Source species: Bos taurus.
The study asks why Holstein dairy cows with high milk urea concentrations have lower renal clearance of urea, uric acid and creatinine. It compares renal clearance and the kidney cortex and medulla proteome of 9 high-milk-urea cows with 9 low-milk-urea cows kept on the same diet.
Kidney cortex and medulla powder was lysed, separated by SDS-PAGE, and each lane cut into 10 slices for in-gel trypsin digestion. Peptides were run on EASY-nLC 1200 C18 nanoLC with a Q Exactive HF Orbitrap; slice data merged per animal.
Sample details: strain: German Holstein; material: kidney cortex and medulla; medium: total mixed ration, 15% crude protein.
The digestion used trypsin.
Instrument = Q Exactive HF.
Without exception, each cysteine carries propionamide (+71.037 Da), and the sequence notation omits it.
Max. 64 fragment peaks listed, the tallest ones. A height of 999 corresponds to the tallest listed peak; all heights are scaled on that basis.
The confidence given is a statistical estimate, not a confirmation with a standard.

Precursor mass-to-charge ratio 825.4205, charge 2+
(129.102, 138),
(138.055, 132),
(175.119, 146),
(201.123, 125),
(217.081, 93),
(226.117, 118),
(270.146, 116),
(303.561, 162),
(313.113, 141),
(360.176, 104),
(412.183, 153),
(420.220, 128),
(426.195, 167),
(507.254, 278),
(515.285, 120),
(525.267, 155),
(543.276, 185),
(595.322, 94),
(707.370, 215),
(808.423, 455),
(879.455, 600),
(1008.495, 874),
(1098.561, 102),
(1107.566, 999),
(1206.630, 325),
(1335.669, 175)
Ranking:
#1 GGLSEVVEATSLSSGTR, very high
Modifications: none
Elemental formula: C67H116N20O28
Monoisotopic mass: 1648.8268 Da
Taxon: Bos taurus
Labelled peaks:
175.12  y1
420.22  y4
507.25  y5
707.37  y7
808.42  y8
879.46  y9
1008.50  y10
1107.57  y11
1206.63  y12
1335.67  y13
543.28  b6
426.20  b5-H2O
525.27  b6-H2O
515.29  a6
201.12  LS internal
217.08  SE internal